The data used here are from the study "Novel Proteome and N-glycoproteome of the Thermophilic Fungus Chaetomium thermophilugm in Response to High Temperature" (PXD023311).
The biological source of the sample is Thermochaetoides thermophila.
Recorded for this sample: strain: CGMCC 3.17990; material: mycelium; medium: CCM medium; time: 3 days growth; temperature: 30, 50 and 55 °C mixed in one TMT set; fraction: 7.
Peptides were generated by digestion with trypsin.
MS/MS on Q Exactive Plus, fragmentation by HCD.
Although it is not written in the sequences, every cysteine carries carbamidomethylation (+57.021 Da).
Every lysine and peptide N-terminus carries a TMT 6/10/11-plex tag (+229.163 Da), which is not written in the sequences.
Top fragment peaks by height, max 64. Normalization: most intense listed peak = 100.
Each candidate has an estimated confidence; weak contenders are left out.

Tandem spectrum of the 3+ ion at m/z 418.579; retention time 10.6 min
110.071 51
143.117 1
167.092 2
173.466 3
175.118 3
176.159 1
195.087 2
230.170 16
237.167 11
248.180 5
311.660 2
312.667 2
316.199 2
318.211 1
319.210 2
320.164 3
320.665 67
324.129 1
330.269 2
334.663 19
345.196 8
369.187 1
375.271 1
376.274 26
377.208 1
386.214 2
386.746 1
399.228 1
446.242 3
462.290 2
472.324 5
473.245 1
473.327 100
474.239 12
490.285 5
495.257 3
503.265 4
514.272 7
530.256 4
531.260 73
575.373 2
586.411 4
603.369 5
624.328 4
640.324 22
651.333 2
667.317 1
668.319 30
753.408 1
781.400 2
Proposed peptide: DEGHLPK - 99%
Modified residues: only the fixed ones; Calculated mass: 1252.7181 Da; Cleavages seen: 6 of 6; Protein match: Tetratricopeptide repeat and J domain-containing co-chaperone DNJ1 (CTHT_0048310, G0SAZ2); Position in protein: 301-307; Species: Chaetomium thermophilum; Order taken from the database: none
Peak identities: 473.327 [y2], 531.260 [b3], 110.071 [imm(H)], 668.319 [b4], 376.274 [y1], 640.324 [a4], 334.663 [b4^2], 230.170 [cleaved tag], 474.239 [b2], 237.167 [y2^2], 345.196 [b1], 586.411 [y3], 503.265 [a3], 446.242 [a2], 167.092 [int GH-28], 781.400 [b5], 195.087 [int GH], 324.129 [int EGH], 753.408 [a5]